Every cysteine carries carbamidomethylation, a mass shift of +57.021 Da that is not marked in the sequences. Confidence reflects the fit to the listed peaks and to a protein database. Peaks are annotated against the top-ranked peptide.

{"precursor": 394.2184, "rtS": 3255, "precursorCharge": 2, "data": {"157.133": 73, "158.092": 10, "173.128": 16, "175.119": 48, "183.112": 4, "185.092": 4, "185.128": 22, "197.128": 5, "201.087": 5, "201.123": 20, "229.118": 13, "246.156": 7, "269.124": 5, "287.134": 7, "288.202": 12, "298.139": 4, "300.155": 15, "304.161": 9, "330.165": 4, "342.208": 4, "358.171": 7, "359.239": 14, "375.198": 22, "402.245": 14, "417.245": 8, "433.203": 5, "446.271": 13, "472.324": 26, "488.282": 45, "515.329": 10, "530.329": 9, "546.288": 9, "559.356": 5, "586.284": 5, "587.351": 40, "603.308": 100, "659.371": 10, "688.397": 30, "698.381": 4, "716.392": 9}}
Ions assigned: a2 at 157.133, y1-17 at 158.092, y1 at 175.119, b2 at 185.128, AE internal at 201.087, LD-28 internal at 201.123, LD internal at 229.118, y2-17 at 287.134, b3 at 300.155, y2 at 304.161, y3-17 at 358.171, y3 at 375.198, y4 at 488.282, y5-17 at 586.284, y5 at 603.308, y6-18 at 698.381, y6 at 716.392
Top candidate: ALDLAER
ID confidence: moderate
Next best: AIDLAER [very low]
Measured neutral mass: 786.422 Da

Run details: The study covers Alteromonas macleodii and Ruegeria pomeroyi DSS-3. Sample details: strain: DSS-3; material: cells; medium: acetate. Enzymatic digestion was performed using trypsin. MS used: Orbitrap Fusion.